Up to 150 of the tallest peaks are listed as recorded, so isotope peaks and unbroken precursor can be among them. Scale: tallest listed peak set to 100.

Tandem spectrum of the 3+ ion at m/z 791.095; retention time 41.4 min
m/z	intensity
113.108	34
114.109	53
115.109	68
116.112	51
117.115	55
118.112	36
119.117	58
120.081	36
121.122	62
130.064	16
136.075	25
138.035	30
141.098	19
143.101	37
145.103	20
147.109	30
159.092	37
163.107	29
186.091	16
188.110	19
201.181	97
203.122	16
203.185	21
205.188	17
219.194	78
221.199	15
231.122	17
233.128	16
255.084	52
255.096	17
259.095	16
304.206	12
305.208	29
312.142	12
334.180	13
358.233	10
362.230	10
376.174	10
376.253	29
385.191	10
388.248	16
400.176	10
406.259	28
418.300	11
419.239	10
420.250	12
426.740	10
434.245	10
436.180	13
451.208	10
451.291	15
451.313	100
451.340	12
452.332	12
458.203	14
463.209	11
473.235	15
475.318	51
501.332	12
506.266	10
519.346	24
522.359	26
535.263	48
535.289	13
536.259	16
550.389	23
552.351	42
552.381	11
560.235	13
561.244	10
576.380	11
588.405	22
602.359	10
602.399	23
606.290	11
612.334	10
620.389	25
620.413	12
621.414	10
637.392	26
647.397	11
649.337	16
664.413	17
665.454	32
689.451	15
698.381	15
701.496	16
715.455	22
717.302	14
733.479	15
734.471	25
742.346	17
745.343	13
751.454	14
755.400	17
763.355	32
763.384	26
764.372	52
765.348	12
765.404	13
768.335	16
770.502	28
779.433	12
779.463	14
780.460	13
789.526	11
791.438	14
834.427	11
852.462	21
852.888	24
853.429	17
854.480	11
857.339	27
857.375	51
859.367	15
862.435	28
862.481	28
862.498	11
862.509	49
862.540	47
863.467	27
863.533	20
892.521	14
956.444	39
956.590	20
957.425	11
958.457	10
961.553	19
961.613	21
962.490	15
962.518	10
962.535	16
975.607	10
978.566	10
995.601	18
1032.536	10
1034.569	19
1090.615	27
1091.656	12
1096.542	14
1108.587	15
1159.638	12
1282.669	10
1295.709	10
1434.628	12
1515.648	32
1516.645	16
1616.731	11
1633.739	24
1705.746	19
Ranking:
1. (+304.21)-AVIISWVTTDEPGSC(+57.02)K(+304.21) | 99%
Molecular formula: C91[13C]14H171N25[15N]2O32S; Monoisotopic mass: 2370.2715 Da; Backbone bonds with an ion: 9 of 15; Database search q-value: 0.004
Explained peaks: 113.108 is tag reporter, 114.109 is tag reporter, 115.109 is tag reporter, 116.112 is tag reporter, 117.115 is tag reporter, 118.112 is tag reporter, 119.117 is tag reporter, 121.122 is tag reporter, 159.092 is imm. W, 376.253 is b1, 426.740 is y5^2, 451.313 is y1, 475.318 is b2, 588.405 is b3, 698.381 is y3, 701.496 is b4, 755.400 is y4, 770.502 is b5-H2O, 852.462 is y5, 956.590 is b6-H2O, 1096.542 is y7

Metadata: The sample comes from Arachis hypogaea. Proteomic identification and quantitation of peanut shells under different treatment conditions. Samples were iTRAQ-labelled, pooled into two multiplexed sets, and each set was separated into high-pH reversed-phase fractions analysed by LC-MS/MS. Recorded for this sample: run type: fraction series; material: shell; extract: high-pH reversed-phase peptide fraction; itraq channels: mixed treatment conditions. The protease here was trypsin. The mass spectrometer was TripleTOF 5600.